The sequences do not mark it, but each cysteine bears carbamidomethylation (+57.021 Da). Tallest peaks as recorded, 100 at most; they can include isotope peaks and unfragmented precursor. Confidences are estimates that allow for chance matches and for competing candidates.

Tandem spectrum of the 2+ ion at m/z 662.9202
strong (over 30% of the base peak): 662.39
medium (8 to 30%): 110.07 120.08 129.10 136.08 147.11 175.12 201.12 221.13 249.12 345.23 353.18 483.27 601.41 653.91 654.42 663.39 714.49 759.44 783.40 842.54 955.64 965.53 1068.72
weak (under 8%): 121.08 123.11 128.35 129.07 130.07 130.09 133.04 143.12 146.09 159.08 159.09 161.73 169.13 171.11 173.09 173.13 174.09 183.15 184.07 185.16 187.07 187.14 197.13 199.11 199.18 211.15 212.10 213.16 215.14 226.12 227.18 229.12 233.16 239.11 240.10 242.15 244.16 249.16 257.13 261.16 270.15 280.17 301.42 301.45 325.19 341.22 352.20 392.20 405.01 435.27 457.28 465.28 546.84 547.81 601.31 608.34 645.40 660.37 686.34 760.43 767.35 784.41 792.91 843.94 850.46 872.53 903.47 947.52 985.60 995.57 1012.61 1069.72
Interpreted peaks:
y1 175.12
b2-H2O 239.11
b2-NH3 240.10
b2 257.13
b3-H2O 352.20
b3-NH3 353.18
b4-H2O 465.28
y5 601.41
p-H2O++ 653.91
p-H2O++ isotope 654.42
y6 714.49
y7 842.54
y8 955.64
y9 1068.72
y9 isotope 1069.72
Putative peptide: QQLLQLSLLLR
Chance of being right: 99%
Precursor mass error: +1.5 ppm | Share of listed intensity explained: 22% | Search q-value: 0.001 | Protein match: TBC1 domain family member 15 (tbc1d17, F1QXN6) | Protein positions: 457-467 | Protein's organism: Danio rerio | Precursor neutral mass: 1323.826 Da

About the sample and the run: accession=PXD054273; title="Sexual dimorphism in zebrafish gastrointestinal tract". Species of origin: Danio rerio. Experimental condition: material: gastrointestinal tract. The sample was digested using trypsin. Setup: Q Exactive HF, HCD.